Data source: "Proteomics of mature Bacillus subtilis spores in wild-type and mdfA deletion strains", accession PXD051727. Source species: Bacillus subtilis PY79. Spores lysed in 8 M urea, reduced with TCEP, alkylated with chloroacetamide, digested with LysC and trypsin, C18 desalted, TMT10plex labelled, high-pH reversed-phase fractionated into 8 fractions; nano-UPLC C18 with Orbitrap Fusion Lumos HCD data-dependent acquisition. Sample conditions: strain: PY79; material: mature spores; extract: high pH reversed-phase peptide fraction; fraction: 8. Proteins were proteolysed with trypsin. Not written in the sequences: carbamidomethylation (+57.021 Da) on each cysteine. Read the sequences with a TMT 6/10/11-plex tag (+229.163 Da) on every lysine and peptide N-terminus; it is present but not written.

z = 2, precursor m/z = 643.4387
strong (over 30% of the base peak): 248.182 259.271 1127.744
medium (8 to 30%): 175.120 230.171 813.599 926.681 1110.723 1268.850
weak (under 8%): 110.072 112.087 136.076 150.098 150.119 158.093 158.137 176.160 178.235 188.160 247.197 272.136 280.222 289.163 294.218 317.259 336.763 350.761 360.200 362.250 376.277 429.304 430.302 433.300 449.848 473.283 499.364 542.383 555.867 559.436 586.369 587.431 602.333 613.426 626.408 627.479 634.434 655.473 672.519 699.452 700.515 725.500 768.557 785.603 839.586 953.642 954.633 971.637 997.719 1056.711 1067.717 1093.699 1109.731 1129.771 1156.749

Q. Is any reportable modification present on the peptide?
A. Modifications to report: none.

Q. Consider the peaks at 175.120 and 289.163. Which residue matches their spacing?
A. The observed gap, 114.043, agrees with the residue mass of asparagine (N), 114.043.

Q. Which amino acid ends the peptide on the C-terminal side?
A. Arginine, R.

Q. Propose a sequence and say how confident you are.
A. KLLIANR (99%)

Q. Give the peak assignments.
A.
ion	m/z
imm R-NH3	112.087
y1-NH3	158.093
y1	175.120
tag ion	230.171
y2-NH3	272.136
y2	289.163
y3	360.200
y4	473.283
b5++	499.364
a1	559.436
y5	586.369
b1	587.431
parent-H2O++	634.434
a2	672.519
y6	699.452
b2	700.515
a3	785.603
b3	813.599
b4	926.681
b5	997.719

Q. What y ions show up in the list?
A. y1, y2, y3, y4, y5 and y6.

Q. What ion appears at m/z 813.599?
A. The signal at m/z 813.599 is annotated b3: the first 3 residues (KLL), charge 1+.

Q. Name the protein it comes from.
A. Biotin carboxylase 1 (accC1, P49787), residues 4 to 10.

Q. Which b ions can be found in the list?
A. b1, b2, b3, b4 and b5.